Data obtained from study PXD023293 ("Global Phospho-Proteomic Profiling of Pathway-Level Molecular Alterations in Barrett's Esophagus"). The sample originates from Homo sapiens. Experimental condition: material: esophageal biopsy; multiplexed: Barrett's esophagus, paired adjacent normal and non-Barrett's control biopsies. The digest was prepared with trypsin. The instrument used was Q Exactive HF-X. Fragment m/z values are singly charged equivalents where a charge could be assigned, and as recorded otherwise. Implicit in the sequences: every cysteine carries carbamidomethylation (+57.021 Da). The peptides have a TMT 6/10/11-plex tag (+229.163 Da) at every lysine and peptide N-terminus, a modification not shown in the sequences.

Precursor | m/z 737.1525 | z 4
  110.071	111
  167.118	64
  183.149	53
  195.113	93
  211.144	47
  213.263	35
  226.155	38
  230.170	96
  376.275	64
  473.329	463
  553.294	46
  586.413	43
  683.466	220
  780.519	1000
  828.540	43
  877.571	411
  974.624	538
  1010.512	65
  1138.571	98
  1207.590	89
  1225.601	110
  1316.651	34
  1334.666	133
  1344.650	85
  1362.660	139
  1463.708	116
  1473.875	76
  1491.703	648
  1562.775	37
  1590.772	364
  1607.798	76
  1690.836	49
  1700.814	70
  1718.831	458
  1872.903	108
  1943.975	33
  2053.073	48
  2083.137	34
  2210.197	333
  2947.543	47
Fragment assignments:
y1: 376.275
y2: 473.329
y3: 586.413
y4: 683.466
y5: 780.519
y6: 877.571
y7: 974.624
b3: 553.294
b7: 1010.512
b8: 1138.571
b9: 1225.601
b10: 1362.660
b11: 1491.703
b12: 1590.772
b13: 1718.831
b15: 1872.903
b9-H2O: 1207.590
b10-H2O: 1344.650
b13-H2O: 1700.814
a10: 1334.666
a11: 1463.708
a12: 1562.775
a13: 1690.836
int PP-CO: 167.118
int PL-CO: 183.149
int PP: 195.113
int PL: 211.144
imm. H: 110.071
intact tag: 230.170
Sequences that fit:
#1 GEHLNTEQSHEVQPGVPPPPLPK, probability 99%
Mods: only the fixed ones
Monoisotopic mass: 2944.5813 Da
Error: -0.1 ppm
Intensity explained: 88%
Cleavages seen: 16 of 22
Species: Homo sapiens
Neutral mass: 2944.581 Da